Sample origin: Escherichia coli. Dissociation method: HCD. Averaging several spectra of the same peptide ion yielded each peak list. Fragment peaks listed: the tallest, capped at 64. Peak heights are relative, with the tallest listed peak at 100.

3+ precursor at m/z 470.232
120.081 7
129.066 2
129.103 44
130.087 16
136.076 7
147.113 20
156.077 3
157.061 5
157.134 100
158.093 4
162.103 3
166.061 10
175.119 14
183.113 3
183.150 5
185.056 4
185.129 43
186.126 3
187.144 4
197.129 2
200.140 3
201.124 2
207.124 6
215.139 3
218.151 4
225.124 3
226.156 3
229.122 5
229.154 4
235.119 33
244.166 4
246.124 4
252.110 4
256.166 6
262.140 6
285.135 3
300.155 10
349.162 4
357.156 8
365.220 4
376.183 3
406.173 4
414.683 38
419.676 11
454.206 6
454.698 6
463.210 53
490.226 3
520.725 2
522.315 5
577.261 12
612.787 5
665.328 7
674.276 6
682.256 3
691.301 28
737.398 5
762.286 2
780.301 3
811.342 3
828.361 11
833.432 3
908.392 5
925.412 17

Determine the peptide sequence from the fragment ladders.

The neutral mass of the precursor (m/z 470.232, 3+) is 1407.674 Da.

Here is the y series, read from the C-terminus and starting from water plus a proton (19.018):
y1 147.113: +128.095 = K
y2 262.140: +115.027 = D
y3 376.183: +114.043 = N
y4 490.226: +114.043 = N
y5 577.261: +87.035 = S
y6 691.301: +114.040 = N
y7 828.361: +137.060 = H
y8 925.412: +97.051 = P
Remainder from the last y ion to MH+: 483.27 = a stretch of undetermined residues

b ladder as read from the N-terminus, with a proton (1.007) as the base:
b2 185.129: +184.122 = tentatively A + L/I, order unknown
b3 256.166: +71.037 = A

Across the two ladders, b 256.166 to the complement of y 925.412: 228.11 = tentatively D + L/I, or E + V, or M + P, order unknown

So far the sequence reads [gap 184.122]A[gap 228.11]PHNSNNDK, with masses in place of the unread parts.

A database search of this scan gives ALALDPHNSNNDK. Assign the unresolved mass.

Gap 184.122 -> AL (184.121)
Gap 228.11 -> LD (228.111)
Calculated mass 1407.674 Da; observed 1407.674 Da.

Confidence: 99%
What each peak is:
m/z 129.103: y1-H2O
m/z 130.087: y1-NH3
m/z 147.113: y1
m/z 157.134: a2
m/z 185.129: b2
m/z 201.124: internal-LD-CO
m/z 207.124: internal-PH-CO
m/z 229.122: internal-LD
m/z 235.119: internal-PH
m/z 252.110: internal-HN
m/z 256.166: b3
m/z 262.140: y2
m/z 300.155: internal-ALD
m/z 349.162: internal-PHN
m/z 376.183: y3
m/z 406.173: y7-NH3++
m/z 414.683: y7++
m/z 454.206: y8-H2O++
m/z 454.698: y8-NH3++
m/z 463.210: y8++
m/z 490.226: y4
m/z 520.725: y9++
m/z 577.261: y5
m/z 612.787: y11++
m/z 674.276: y6-NH3
m/z 691.301: y6
m/z 828.361: y7
m/z 908.392: y8-NH3
m/z 925.412: y8